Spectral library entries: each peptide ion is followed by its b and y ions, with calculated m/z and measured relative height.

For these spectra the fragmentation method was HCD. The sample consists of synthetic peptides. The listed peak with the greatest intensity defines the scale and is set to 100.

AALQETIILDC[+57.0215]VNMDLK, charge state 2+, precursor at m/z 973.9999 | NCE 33
143.081=9 [b2], 147.113=12 [y1], 256.166=33 [b3], 260.197=25 [y2], 375.224=24 [y3], 384.224=20 [b4],
506.264=21 [y4], 513.267=17 [b5], 614.314=20 [b6], 620.307=49 [y5], 719.376=18 [y6], 727.398=13 [b7],
840.483=7 [b8], 879.406=43 [y7], 994.433=69 [y8], 1107.517=89 [y9], 1220.601=100 [y10], 1333.685=30 [y11],
1434.733=32 [y12], 1563.776=17 [y13], 1691.834=2 [y14]

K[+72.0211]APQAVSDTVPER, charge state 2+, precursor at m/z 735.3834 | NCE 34
175.119=100 [y1], 272.160=6 [b2], 334.192=16 [b6++], 401.214=9 [y3], 402.198=13 [y7++], 599.807=13 [y11++],
601.330=12 [y5], 716.357=7 [y6], 803.389=11 [y7], 902.458=13 [y8], 973.495=23 [y9], 1198.606=25 [y11]

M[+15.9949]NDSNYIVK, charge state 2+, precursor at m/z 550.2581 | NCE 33
147.113=100 [y1], 246.181=82 [y2], 262.086=21 [b2], 359.265=25 [y3], 377.113=14 [b3], 464.145=4 [b4],
522.329=22 [y4], 578.188=10 [b5], 636.372=22 [y5], 723.404=55 [y6], 741.251=16 [b6], 838.430=51 [y7],
854.335=1 [b7], 952.473=30 [y8]

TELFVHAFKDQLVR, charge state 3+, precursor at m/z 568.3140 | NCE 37
175.119=22 [y1], 231.098=76 [b2], 274.187=8 [y2], 344.182=10 [b3], 379.730=6 [y6++], 387.271=8 [y3],
453.264=5 [y7++], 488.782=10 [y8++], 515.330=48 [y4], 557.312=85 [y9++], 606.846=20 [y10++], 630.357=34 [y5],
680.380=19 [y11++], 715.377=2 [b12++], 736.922=27 [y12++], 758.452=27 [y6], 801.444=6 [y13++], 905.520=84 [y7],
976.557=100 [y8], 1113.616=32 [y9], 1212.685=7 [y10]

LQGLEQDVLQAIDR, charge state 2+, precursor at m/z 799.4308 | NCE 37
175.119=72 [y1], 242.150=73 [b2], 290.146=25 [y2], 299.171=100 [b3], 403.230=18 [y3], 412.255=7 [b4],
474.267=47 [y4], 541.298=4 [b5], 602.326=35 [y5], 715.410=63 [y6], 784.384=2 [b7], 814.478=75 [y7],
883.452=1 [b8], 929.505=59 [y8], 1057.564=59 [y9], 1186.606=72 [y10], 1299.690=14 [y11], 1356.712=91 [y12],
1484.770=1 [y13]

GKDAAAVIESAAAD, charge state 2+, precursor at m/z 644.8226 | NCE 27
134.045=25 [y1], 186.124=7 [b2], 205.082=100 [y2], 276.119=26 [y3], 301.151=17 [b3], 347.156=9 [y4],
363.711=3 [b8++], 372.188=10 [b4], 434.188=17 [y5], 443.225=22 [b5], 471.748=17 [b10++], 507.267=30 [b11++],
514.262=46 [b6], 542.785=25 [b12++], 563.231=20 [y6], 578.304=9 [b13++], 613.330=82 [b7], 676.315=32 [y7],
726.414=38 [b8], 775.383=5 [y8], 846.420=2 [y9], 855.457=20 [b9], 942.489=14 [b10], 1013.526=32 [b11],
1084.563=51 [b12], 1155.600=2 [b13]

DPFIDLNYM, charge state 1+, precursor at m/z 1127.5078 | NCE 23
313.122=2 [y2], 360.155=24 [b3], 427.165=4 [y3], 473.239=28 [b4], 540.249=2 [y4], 588.266=39 [b5],
655.276=7 [y5], 701.350=74 [b6], 768.360=8 [y6], 815.393=57 [b7], 915.428=3 [y7], 978.457=100 [b8],
1012.481=2 [y8]

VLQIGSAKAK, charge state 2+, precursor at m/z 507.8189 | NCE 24
147.113=11 [y1], 213.160=52 [b2], 218.150=7 [y2], 341.218=74 [b3], 401.743=78 [y8++], 454.302=10 [b4],
458.285=48 [y9++], 504.314=14 [y5], 511.324=2 [b5], 561.336=100 [y6], 674.420=88 [y7], 802.478=96 [y8],
868.525=4 [b9], 915.562=3 [y9]

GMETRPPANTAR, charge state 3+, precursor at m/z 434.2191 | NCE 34
175.119=21 [y1], 189.069=11 [b2], 246.156=5 [y2], 315.172=3 [y6++], 336.660=1 [b6++], 347.204=3 [y3],
363.698=20 [y7++], 441.749=6 [y8++], 461.247=9 [y4], 492.273=61 [y9++], 532.284=4 [y5], 556.794=100 [y10++],
575.261=2 [b5], 622.314=1 [y11++], 629.337=12 [y6], 726.389=51 [y7]